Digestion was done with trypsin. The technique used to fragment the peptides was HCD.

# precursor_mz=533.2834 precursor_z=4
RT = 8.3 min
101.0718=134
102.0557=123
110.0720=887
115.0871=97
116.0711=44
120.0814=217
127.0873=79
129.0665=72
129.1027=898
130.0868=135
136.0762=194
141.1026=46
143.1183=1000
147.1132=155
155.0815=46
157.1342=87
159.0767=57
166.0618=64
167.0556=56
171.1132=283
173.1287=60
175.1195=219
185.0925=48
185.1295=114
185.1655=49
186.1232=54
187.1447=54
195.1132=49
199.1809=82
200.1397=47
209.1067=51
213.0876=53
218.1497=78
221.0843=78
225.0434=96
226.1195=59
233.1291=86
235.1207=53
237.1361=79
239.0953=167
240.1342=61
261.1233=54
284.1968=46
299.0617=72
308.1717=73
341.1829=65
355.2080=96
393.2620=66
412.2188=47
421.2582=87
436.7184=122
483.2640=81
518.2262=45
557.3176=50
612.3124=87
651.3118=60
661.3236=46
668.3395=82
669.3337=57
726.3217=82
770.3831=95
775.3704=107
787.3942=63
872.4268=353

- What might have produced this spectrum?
  AVLAVHPDKAAGQPYEQHAK
Confidence: very high, 99%

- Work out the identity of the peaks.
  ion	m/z
y1	147.1132
y2	218.1497
y3	355.2080
y4	483.2640
y5	612.3124
y6	775.3704
y7	872.4268
y7++	436.7184
y14++	770.3831
b2	171.1132
b3	284.1968
y1-H2O	129.1027
y1-NH3	130.0868
y2-H2O	200.1397
a2	143.1183
internal AG	129.0665
internal LA-CO	157.1342
internal PD-CO	185.0925
internal LA	185.1295
internal PD	213.0876
internal QP	226.1195
internal PY-CO	233.1291
internal HP	235.1207
internal VH	237.1361
internal PY	261.1233
internal AVH	308.1717
internal PDK	341.1829
internal PDKA	412.2188
internal LAVH	421.2582
internal QPYE	518.2262
internal PYEQHA	726.3217
imm. Q	101.0718
imm. E	102.0557
imm. H	110.0720
imm. Y	136.0762